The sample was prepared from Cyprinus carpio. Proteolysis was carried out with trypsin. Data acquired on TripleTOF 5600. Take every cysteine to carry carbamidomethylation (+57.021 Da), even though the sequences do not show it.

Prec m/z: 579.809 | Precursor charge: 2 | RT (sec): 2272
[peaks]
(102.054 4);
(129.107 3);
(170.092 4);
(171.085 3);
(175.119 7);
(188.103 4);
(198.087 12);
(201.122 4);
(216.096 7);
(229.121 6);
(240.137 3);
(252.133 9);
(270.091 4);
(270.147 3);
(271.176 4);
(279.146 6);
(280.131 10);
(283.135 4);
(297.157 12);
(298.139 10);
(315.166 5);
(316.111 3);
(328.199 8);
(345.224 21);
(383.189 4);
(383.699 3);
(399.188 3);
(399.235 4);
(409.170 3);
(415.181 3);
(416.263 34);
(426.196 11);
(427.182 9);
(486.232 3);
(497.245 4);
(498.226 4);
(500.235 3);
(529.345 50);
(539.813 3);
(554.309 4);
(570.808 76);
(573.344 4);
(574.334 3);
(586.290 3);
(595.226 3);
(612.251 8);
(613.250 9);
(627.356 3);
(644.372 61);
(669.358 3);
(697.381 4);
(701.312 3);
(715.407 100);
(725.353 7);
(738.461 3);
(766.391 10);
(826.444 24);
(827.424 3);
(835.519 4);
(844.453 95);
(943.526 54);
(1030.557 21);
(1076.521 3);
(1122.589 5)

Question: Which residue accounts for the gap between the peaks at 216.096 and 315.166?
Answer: The interval measures 99.070 and matches valine (V), residue mass 99.068.

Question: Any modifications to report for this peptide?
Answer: No, nothing to report.

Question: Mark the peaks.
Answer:
mz,ion
175.119,y1
345.224,y3
416.263,y4
529.345,y5
644.372,y6
715.407,y7
844.453,y8
943.526,y9
1030.557,y10
216.096,b2
315.166,b3
271.176,y2-NH3
328.199,y3-NH3
399.235,y4-NH3
826.444,y8-H2O
827.424,y8-NH3
198.087,b2-H2O
297.157,b3-H2O
298.139,b3-NH3
426.196,b4-H2O
427.182,b4-NH3
498.226,b5-NH3
613.250,b6-NH3
725.353,b7-H2O
188.103,a2
570.808,precursor-H2O²⁺
415.181,internal-VEAD
102.054,imm E

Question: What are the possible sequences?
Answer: QSVEADIAGLR - very high

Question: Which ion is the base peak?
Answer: Peak at m/z 715.407, assigned y7: the last 7 residues (ADIAGLR), charge 1+.